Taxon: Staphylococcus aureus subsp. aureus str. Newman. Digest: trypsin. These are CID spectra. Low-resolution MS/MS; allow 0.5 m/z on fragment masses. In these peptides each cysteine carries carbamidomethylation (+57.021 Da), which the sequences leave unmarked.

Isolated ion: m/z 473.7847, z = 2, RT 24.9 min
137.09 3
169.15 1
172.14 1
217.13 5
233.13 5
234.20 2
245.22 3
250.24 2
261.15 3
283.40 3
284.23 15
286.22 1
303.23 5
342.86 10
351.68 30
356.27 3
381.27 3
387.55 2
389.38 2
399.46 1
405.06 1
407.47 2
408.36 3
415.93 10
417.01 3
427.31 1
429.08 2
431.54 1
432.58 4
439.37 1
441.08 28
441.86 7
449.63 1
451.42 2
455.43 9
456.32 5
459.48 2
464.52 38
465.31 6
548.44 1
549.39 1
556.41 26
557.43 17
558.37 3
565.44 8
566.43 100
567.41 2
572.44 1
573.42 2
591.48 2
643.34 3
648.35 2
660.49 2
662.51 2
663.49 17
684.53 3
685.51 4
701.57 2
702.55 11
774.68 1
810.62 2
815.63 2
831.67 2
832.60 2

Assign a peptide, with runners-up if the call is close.
MLK(+8.01)PIGNR(+10.01)
Chance of being right: 99%

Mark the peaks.
y(3)+	356.27
y(5)+	566.43
y(6)+	702.55
y(6)++	351.68
y(7)+	815.63
y(7)++	408.36
b(2)+	245.22
b(3)+	381.27
b(6)+	648.35
y(6)-H2O+	684.53
y(6)-NH3+	685.51
a(2)+	217.13
p-H2O++	464.52
y(5)+ isotope	567.41

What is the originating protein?
Co-chaperonin GroES (groES, A6QIM8), residues 1 to 8.

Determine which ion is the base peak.
The annotation at m/z 566.43 is y(5)+, which stands for the last 5 residues (PIGNR), charge 1+.

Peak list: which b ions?
b2, b3 and b6.

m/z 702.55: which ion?
m/z 702.55 is identified as y(6)+, representing the last 6 residues (KPIGNR), charge 1+.